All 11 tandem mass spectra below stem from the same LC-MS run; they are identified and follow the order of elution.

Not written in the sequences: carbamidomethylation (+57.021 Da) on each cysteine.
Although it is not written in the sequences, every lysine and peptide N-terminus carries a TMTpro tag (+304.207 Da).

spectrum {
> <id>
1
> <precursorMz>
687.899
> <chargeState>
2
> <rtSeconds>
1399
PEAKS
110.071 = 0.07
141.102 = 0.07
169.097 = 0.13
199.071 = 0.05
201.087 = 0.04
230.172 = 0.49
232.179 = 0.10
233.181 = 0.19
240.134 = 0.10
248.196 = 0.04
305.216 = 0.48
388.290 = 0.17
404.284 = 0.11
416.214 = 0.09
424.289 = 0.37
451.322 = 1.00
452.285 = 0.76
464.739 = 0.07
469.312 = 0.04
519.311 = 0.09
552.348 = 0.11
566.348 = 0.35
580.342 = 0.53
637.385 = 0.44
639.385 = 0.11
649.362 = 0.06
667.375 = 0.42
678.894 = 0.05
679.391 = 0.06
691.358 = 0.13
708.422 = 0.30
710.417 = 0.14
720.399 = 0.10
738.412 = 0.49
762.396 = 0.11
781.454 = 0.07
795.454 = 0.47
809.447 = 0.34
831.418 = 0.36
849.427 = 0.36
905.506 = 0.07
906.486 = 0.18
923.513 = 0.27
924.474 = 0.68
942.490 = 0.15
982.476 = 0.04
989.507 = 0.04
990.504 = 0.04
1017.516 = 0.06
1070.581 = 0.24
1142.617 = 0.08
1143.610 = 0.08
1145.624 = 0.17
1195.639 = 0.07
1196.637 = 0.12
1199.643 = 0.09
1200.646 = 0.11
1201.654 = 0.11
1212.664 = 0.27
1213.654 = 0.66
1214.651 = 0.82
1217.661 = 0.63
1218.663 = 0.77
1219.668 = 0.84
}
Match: FQSAADK 99%
Backbone bonds with an ion: 6 of 6
Species: Homo sapiens
Fragment matches:
451.322,y1+
452.285,b1+
924.474,b6+
580.342,b2+
738.412,b4+
305.216,cleaved tag
795.454,y5+
637.385,y3+
667.375,b3+
424.289,a1+
566.348,y2+
809.447,b5+
708.422,y4+
923.513,y6+
906.486,y6-NH3+
710.417,a4+
552.348,a2+
639.385,a3+
720.399,b4-H2O+
781.454,a5+
905.506,y6-H2O+
649.362,b3-H2O+
679.391,precursor-NH3++
678.894,precursor-H2O++

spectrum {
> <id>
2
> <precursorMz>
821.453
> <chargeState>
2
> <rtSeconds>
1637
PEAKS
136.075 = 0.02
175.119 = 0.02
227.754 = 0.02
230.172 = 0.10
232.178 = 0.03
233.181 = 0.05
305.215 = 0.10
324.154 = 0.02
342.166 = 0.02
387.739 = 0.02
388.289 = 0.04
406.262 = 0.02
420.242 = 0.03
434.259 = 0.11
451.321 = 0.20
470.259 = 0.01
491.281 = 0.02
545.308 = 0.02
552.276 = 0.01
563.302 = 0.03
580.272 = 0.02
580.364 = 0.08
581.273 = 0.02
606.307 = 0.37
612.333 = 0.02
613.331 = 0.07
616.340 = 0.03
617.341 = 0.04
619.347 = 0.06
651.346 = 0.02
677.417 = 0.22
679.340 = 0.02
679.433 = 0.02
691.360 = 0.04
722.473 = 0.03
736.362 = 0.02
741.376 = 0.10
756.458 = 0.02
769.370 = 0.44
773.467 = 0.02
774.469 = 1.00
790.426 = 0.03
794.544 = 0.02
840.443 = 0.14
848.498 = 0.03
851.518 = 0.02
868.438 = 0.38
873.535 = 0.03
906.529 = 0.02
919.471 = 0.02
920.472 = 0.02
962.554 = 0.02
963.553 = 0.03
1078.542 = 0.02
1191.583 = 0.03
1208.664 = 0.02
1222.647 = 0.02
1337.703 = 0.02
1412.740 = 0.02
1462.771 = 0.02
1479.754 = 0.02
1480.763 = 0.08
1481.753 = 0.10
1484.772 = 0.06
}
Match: EGDYVPPEK 99%
Backbone bonds with an ion: 8 of 8
Species: Homo sapiens
Fragment matches:
774.469,y4+
769.370,b4+
868.438,b5+
606.307,b3+
677.417,y3+
451.321,y1+
840.443,a5+
434.259,b1+
741.376,a4+
305.215,cleaved tag
580.364,y2+
873.535,y5+
1191.583,b8+
756.458,y4-H2O+
324.154,PPE internal
406.262,a1+
387.739,y4++
491.281,b2+
136.075,imm(Y)

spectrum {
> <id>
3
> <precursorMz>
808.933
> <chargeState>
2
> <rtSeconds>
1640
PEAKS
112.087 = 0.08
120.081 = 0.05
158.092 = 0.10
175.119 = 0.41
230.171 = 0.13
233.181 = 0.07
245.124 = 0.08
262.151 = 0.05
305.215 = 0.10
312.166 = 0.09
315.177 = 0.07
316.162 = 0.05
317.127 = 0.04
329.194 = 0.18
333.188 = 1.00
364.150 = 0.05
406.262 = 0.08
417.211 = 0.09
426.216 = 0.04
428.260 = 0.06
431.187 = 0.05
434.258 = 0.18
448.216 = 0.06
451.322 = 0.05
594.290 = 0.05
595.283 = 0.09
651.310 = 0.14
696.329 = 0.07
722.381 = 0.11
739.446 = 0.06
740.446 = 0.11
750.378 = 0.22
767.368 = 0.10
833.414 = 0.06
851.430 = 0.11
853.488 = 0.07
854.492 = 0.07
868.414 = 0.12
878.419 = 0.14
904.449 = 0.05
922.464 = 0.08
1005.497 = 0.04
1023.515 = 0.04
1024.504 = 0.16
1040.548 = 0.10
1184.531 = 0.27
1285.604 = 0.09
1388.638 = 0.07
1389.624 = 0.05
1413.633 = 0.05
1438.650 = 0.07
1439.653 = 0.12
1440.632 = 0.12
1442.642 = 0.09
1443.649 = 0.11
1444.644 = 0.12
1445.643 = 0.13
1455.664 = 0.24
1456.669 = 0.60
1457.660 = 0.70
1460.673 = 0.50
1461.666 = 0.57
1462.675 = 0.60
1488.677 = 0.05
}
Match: GSEGENPLTVPGR 90%
Backbone bonds with an ion: 5 of 12
Species: Homo sapiens
Fragment matches:
175.119,y1+
329.194,y3+
878.419,b6+
158.092,y1-NH3+
305.215,cleaved tag
312.166,y3-NH3+
112.087,imm(R-NH3)
854.492,y8+ iso1
853.488,y8+
428.260,y4+
739.446,y7+

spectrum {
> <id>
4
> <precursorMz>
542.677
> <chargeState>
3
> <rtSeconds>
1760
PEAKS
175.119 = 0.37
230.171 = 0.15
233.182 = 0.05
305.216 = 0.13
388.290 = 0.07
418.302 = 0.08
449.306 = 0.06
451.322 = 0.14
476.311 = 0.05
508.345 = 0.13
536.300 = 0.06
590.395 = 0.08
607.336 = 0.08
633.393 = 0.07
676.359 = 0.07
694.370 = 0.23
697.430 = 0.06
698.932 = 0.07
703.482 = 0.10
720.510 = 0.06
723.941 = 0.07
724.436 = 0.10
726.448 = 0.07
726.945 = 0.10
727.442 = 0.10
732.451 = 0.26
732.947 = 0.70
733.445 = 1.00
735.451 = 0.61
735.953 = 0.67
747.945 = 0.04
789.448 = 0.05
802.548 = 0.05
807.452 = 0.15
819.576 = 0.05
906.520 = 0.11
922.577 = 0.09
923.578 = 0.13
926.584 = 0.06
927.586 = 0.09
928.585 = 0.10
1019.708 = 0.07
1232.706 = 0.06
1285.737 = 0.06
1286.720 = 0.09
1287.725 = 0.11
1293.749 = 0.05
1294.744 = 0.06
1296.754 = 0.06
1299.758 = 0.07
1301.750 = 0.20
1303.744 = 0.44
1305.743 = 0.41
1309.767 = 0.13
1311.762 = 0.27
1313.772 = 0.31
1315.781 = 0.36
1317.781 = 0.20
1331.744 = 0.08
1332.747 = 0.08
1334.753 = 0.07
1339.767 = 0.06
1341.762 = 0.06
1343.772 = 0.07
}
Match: GSSASLVLKR 99%
Backbone bonds with an ion: 6 of 9
Species: Homo sapiens
Fragment matches:
175.119,y1+
694.370,b5+
807.452,b6+
305.216,cleaved tag
906.520,b7+
703.482,y3-NH3+
590.395,y2-NH3+
607.336,b4+
676.359,b5-H2O+
720.510,y3+
536.300,b3+
802.548,y4-NH3+
789.448,b6-H2O+
819.576,y4+

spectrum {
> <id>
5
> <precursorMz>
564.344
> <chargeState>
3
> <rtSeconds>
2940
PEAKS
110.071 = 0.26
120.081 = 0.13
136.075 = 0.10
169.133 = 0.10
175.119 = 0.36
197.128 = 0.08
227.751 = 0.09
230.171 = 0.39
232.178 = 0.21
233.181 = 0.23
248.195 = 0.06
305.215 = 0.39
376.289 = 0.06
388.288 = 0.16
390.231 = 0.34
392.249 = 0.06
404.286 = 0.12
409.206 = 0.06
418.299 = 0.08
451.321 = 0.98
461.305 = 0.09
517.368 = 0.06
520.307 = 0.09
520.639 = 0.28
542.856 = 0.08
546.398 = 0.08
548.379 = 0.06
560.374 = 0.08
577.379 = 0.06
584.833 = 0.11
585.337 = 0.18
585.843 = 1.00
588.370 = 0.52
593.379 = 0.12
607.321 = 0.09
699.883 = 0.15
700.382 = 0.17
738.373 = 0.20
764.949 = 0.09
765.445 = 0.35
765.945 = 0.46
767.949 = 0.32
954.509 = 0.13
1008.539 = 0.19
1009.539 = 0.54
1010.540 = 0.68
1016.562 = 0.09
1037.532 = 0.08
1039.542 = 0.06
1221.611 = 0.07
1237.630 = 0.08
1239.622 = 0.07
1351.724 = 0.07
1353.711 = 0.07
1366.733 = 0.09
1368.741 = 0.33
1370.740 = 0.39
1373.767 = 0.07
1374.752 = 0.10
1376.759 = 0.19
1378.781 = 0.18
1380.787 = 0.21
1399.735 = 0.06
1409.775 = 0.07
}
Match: KFTVTVTMR 90%
Backbone bonds with an ion: 4 of 8
Species: Homo sapiens
Fragment matches:
305.215,cleaved tag
175.119,y1+
120.081,imm(F)
954.509,y8+
593.379,b5++
607.321,y5+
542.856,b4++

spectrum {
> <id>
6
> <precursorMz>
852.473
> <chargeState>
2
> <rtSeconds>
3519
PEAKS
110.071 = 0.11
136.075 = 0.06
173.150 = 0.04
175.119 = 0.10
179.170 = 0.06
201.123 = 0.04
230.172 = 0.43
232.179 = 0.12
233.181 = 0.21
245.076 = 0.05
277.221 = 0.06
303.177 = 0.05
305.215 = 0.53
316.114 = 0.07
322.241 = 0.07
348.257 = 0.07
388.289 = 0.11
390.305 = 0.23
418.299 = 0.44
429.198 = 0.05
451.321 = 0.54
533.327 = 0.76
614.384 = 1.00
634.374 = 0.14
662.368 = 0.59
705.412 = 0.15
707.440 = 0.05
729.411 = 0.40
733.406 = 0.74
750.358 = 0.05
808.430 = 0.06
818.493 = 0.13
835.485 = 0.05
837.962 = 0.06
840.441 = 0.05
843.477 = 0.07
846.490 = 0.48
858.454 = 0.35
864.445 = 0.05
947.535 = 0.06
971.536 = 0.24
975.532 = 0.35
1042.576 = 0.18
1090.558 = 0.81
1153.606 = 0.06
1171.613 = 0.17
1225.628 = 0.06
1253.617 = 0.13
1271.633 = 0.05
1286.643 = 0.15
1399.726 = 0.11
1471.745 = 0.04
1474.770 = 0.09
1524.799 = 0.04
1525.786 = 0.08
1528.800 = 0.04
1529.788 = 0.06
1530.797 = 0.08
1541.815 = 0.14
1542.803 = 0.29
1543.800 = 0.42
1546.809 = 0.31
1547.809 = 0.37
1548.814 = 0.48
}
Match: LDEALEDYK 99%
Backbone bonds with an ion: 8 of 8
Species: Homo sapiens
Fragment matches:
614.384,y2+
1090.558,b7+
533.327,b2+
733.406,b4+
662.368,b3+
451.321,y1+
305.215,cleaved tag
846.490,b5+
418.299,b1+
729.411,y3+
975.532,b6+
858.454,y4+
971.536,y5+
390.305,a1+
1042.576,y6+
1171.613,y7+
1286.643,y8+
705.412,a4+
634.374,a3+
818.493,a5+
1253.617,b8+
316.114,DEA internal
947.535,a6+
1225.628,a8+
136.075,imm(Y)
1153.606,y7-H2O+
245.076,DE internal
840.441,y4-H2O+
429.198,DEAL internal

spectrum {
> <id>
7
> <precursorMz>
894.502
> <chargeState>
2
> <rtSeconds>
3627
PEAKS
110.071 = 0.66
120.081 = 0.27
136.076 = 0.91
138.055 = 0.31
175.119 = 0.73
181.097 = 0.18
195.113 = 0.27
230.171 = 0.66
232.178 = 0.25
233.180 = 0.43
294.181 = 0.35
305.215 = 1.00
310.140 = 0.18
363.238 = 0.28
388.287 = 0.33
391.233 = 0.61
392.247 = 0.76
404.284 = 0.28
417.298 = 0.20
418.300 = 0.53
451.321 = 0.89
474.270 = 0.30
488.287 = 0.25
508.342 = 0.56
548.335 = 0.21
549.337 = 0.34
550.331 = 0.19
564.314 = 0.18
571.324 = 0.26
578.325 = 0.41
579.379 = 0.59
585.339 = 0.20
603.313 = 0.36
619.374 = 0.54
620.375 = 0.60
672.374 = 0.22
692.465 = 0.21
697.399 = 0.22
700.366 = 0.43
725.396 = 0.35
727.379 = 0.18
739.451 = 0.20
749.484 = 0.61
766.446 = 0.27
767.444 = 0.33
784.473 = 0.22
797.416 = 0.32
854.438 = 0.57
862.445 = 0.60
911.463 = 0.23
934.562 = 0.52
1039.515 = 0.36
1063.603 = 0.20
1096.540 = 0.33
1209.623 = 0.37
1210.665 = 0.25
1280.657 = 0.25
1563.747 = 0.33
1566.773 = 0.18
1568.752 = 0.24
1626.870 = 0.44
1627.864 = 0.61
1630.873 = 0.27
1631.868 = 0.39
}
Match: SWFEGQGLAGK 99%
Backbone bonds with an ion: 10 of 10
Species: Homo sapiens
Fragment matches:
305.215,cleaved tag
451.321,y1+
392.247,b1+
749.484,y5+
579.379,y3+
854.438,b4+
508.342,y2+
934.562,y7+
578.325,b2+
1209.623,b8+
1039.515,b6+
725.396,b3+
1096.540,b7+
120.081,imm(F)
1210.665,y9+
1280.657,b9+
911.463,b5+
697.399,a3+
692.465,y4+
1063.603,y8+
550.331,a2+

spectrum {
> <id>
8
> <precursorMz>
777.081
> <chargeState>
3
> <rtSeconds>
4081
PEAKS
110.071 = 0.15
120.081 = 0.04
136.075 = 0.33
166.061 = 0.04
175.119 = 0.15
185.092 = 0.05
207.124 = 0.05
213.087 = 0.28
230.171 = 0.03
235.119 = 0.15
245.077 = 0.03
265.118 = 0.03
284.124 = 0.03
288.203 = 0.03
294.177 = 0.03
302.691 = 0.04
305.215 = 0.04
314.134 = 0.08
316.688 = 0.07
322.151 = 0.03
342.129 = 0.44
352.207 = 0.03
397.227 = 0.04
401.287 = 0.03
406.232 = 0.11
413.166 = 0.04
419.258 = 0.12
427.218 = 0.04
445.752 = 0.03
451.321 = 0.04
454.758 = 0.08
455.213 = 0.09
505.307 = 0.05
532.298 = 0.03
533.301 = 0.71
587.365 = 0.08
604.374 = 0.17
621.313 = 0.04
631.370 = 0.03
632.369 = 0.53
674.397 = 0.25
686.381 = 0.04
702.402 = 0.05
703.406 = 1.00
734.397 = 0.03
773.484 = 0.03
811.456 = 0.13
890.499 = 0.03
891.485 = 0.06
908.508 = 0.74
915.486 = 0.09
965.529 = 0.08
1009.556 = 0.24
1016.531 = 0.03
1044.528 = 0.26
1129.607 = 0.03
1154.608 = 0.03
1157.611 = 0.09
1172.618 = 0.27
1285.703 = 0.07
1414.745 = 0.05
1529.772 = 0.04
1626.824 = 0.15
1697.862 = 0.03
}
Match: NNVAPDELYTPHSWLLR 99%
Backbone bonds with an ion: 16 of 16
Species: Homo sapiens
Fragment matches:
703.406,b4+
908.508,y7+
533.301,b2+
632.369,b3+
342.129,PDE internal
136.075,imm(Y)
213.087,PD internal
1172.618,y9+
1044.528,b7+
674.397,y5+
1009.556,y8+
604.374,a3+
110.071,imm(H)
235.119,PH internal
175.119,y1+
1626.824,y13+
811.456,y6+
419.258,b1+
406.232,y6++
915.486,b6+
1157.611,b8+
455.213,PDEL internal
587.365,y4+
454.758,y7++
1285.703,y10+
891.485,y7-NH3+
185.092,PD-CO internal
1414.745,y11+
505.307,a2+
207.124,PH-CO internal
413.166,APDE internal
686.381,b4-NH3+
621.313,PHSWL internal
1529.772,y12+
397.227,y6-H2O++
305.215,cleaved tag
284.124,APD internal
288.203,y2+
734.397,PHSWLL internal
401.287,y3+
245.077,DE internal
1016.531,a7+
1154.608,y9-H2O+
890.499,y7-H2O+
1697.862,y14+
322.151,PHS internal
265.118,YT internal
445.752,y7-H2O++

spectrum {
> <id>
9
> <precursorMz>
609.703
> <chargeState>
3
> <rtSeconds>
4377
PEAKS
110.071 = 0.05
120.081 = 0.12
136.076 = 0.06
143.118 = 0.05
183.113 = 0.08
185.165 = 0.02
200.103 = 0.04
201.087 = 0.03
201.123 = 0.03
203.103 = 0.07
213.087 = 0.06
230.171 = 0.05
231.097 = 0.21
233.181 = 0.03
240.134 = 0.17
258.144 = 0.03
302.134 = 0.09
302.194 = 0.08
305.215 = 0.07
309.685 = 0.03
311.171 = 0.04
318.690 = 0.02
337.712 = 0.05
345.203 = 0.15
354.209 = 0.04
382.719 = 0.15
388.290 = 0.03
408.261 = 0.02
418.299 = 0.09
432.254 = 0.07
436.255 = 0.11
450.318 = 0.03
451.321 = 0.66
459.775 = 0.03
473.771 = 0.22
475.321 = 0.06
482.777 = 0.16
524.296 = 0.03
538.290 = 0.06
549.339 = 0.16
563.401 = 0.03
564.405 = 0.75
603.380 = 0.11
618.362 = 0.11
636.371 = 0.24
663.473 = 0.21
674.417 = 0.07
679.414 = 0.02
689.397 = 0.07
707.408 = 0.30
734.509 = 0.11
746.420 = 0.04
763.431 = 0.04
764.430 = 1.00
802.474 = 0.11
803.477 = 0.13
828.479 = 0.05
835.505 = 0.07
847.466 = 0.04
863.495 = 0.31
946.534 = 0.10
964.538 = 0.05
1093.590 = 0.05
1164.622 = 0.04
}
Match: MLSAGVTEAVLK 99%
Backbone bonds with an ion: 11 of 11
Species: Homo sapiens
Fragment matches:
764.430,b5+
564.405,y2+
451.321,y1+
863.495,b6+
707.408,b4+
636.371,b3+
231.097,TE internal
663.473,y3+
240.134,GVT-H2O internal
549.339,b2+
618.362,b3-H2O+
734.509,y4+
436.255,b1+
946.534,b7-H2O+
302.134,TEA internal
183.113,LS-H2O internal
689.397,b4-H2O+
305.215,cleaved tag
835.505,a6+
203.103,TE-CO internal
213.087,TE-H2O internal
964.538,b7+
1093.590,b8+
1164.622,b9+
746.420,b5-H2O+
201.087,EA internal
258.144,GVT internal
201.123,LS internal
679.414,a4+
408.261,a1+

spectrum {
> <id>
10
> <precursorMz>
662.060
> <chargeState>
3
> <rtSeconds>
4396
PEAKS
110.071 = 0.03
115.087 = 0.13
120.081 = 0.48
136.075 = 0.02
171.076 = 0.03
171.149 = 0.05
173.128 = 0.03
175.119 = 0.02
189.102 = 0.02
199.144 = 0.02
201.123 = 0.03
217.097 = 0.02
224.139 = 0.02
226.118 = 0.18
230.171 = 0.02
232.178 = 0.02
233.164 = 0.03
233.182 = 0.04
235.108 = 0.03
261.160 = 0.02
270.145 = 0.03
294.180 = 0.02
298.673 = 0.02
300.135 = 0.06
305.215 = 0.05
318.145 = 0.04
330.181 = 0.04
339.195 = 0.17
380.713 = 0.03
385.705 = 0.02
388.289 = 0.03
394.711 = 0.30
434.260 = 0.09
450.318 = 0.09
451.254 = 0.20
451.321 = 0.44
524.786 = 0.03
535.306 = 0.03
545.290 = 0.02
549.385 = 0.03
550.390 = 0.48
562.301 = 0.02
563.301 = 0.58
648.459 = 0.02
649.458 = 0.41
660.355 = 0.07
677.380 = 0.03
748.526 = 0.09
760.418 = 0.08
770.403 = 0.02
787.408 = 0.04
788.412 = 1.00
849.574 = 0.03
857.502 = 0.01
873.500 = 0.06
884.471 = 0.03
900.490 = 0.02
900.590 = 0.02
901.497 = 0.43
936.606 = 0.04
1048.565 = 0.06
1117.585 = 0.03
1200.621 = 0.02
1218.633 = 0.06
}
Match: EEPQLFSTVVVK 99%
Backbone bonds with an ion: 11 of 11
Species: Homo sapiens
Fragment matches:
788.412,b4+
563.301,b2+
550.390,y2+
120.081,imm(F)
451.321,y1+
901.497,b5+
649.458,y3+
226.118,PQ internal
748.526,y4+
434.260,b1+
760.418,a4+
660.355,b3+
1218.633,b8-H2O+
873.500,a5+
1048.565,b6+
171.149,VV-CO internal
305.215,cleaved tag
936.606,y6+
849.574,y5+
235.108,FS internal
173.128,TV-CO internal
233.164,LF-CO internal
535.306,a2+
884.471,b5-NH3+
201.123,TV internal
1117.585,b7-H2O+
199.144,VV internal
770.403,b4-H2O+
217.097,FS-H2O internal
545.290,b2-H2O+
261.160,LF internal

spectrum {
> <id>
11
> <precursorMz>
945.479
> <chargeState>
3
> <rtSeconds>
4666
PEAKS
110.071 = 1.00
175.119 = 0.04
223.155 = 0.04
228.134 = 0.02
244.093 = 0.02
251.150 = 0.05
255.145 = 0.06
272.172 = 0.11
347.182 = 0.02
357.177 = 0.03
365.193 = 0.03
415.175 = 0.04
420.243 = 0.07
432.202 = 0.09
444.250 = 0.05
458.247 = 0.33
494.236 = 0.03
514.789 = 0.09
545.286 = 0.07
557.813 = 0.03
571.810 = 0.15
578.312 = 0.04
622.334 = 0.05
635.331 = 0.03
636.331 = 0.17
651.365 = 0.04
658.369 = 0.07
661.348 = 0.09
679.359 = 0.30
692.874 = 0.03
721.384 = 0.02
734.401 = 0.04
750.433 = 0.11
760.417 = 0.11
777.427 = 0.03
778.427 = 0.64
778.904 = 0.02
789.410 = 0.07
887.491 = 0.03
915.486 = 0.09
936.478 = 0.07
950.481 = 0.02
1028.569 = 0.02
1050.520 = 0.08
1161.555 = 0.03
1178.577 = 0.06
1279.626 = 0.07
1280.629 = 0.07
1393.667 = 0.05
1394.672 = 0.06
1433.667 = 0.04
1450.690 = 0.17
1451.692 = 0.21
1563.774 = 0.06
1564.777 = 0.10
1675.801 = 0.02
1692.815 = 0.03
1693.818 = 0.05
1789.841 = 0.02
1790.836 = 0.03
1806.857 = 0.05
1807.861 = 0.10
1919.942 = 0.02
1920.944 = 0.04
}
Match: DTGTVHLNELGNTQNFMLLCPR 99%
Backbone bonds with an ion: 20 of 21
Species: Homo sapiens
Fragment matches:
110.071,imm(H)
778.427,b5+
458.247,b6++
679.359,b4+
1451.692,y12+ iso1
636.331,b9++
1450.690,y12+
571.810,b8++
750.433,a5+
760.417,b5-H2O+
272.172,y2+
1807.861,y15+ iso1
1564.777,y13+ iso1
514.789,b7++
432.202,y3+
661.348,b4-H2O+
915.486,b6+
1050.520,y8+
420.243,b1+
936.478,y7+
789.410,y6+
1280.629,y10+ iso1
545.286,y4+
658.369,y5+
1279.626,y10+
1563.774,y13+
1178.577,y9+
1394.672,y11+ iso1
255.145,y2-NH3+
1806.857,y15+
251.150,HL internal
1693.818,y14+ iso1
1393.667,y11+
578.312,b3+
651.365,a4+
1920.944,y16+ iso1
223.155,HL-CO internal
175.119,y1+
1433.667,y12-NH3+
415.175,y3-NH3+
887.491,a6+
1692.815,y14+
494.236,HLNE internal
1790.836,y15-NH3+ iso1
692.874,b10++
365.193,HLN internal
357.177,LNE internal
1161.555,y9-NH3+
1789.841,y15-NH3+
228.134,LN internal
721.384,b11++
1675.801,y14-NH3+
1919.942,y16+
244.093,NE internal
1028.569,b7+

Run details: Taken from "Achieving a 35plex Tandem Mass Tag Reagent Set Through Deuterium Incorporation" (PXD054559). Organism: Homo sapiens. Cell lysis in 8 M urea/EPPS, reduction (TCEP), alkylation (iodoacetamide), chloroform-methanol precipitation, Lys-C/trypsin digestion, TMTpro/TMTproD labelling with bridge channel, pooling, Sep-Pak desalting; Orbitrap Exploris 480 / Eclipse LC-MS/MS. Recorded for this sample: material: cells. Proteolytic enzyme: trypsin. Fragmentation mode: HCD.